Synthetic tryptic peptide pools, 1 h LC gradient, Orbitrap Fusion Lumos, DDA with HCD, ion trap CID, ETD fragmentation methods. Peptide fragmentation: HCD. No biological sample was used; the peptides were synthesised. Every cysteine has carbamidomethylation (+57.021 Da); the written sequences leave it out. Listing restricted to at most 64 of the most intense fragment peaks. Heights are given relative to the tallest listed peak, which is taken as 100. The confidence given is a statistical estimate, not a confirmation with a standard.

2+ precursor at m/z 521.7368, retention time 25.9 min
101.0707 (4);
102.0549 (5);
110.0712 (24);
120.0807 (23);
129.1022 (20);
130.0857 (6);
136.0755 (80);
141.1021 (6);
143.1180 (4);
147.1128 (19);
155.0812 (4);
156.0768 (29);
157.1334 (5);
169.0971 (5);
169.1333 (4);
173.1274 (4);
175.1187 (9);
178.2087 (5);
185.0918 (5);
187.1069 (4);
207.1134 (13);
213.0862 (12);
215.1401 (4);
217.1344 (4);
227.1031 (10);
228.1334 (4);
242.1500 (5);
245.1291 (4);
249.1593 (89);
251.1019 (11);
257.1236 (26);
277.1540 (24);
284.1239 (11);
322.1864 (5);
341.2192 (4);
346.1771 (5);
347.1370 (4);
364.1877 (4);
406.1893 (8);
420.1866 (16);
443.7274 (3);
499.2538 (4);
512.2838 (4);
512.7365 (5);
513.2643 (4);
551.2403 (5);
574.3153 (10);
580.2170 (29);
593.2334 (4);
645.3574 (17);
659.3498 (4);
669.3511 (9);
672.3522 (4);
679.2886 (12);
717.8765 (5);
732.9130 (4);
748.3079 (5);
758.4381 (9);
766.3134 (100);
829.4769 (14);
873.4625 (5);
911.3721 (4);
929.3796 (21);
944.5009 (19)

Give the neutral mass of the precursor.
Neutral mass = 2 × (m/z − 1.00728) = 1041.459 Da.

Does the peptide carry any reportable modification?
Negative.

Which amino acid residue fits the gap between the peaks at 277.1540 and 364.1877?
Gap 87.0337: serine (S), residue mass 87.0320.

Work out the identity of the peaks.
156.08,y1 +H
257.12,y2 +T
420.19,y3 +Y
580.22,y4 +C
679.29,y5 +V
766.31,y6 +S
929.38,y7 +Y
277.15,b2 +LY
364.19,b3 +S
748.31,y6-H2O
911.37,y7-H2O
346.18,b3-H2O
249.16,a2
169.10,internal SV-H2O
187.11,internal SV
251.10,internal YS
347.14,internal SVC
110.07,imm(H)
136.08,imm(Y)

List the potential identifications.
LYSVCYTH 0.99

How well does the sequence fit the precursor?
Calculated m/z 521.7368 implies an error of +0.1 ppm.